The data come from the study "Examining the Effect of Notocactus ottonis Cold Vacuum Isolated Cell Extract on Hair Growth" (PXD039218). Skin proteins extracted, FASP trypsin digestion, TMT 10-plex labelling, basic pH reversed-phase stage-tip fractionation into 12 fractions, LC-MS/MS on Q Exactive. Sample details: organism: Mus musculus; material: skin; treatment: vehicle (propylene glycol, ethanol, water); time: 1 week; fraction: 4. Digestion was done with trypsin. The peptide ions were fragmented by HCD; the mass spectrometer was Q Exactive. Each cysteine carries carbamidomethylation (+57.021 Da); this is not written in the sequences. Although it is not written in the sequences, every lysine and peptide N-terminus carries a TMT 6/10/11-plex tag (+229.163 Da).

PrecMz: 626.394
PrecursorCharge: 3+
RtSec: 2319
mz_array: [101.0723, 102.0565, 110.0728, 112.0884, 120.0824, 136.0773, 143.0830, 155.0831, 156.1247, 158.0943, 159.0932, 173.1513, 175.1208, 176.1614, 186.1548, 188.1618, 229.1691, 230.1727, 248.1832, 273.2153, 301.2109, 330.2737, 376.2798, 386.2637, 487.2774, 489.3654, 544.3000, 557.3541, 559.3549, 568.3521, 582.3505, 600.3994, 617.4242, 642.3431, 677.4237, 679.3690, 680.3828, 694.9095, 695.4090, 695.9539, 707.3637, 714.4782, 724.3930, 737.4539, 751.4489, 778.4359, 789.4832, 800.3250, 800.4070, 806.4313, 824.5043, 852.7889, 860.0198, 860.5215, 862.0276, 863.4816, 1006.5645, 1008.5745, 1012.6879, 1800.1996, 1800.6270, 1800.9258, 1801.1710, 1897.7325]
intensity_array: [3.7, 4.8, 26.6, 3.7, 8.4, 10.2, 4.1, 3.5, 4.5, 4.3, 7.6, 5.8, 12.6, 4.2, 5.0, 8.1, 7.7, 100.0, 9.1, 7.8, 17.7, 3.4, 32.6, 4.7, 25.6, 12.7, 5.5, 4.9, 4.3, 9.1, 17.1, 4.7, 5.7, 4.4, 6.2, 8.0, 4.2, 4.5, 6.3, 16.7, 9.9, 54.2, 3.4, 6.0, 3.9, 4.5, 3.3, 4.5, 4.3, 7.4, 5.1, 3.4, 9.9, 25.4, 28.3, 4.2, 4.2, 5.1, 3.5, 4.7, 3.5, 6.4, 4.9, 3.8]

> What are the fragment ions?
| m/z | ion |
|---|---|
| 101.0723 | immonium Q |
| 136.0773 | immonium Y |
| 230.1727 | intact tag |
| 273.2153 | a1+ |
| 301.2109 | b1+ |
| 376.2798 | y1+ |
| 487.2774 | b3+ |
| 489.3654 | y2+ |
| 544.3000 | b4+ |
| 582.3505 | b7++ |
| 600.3994 | y3-NH3+ |
| 617.4242 | y3+ |
| 677.4237 | int GYVK |
| 679.3690 | a5+ |
| 694.9095 | b9++ |
| 695.4090 | b9++ 13C |
| 695.9539 | y8++ |
| 707.3637 | b5+ |
| 714.4782 | y4+ |
| 751.4489 | b10++ |
| 778.4359 | a6+ |
| 806.4313 | b6+ |

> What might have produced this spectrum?
AADGYVKPQIK
Estimated probability: 99%

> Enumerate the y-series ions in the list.
y1, y2, y3, y4 and y8.

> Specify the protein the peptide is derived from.
Signal transducer and activator of transcription 5B (Stat5b, P42232, Mus musculus), residues 695 to 705.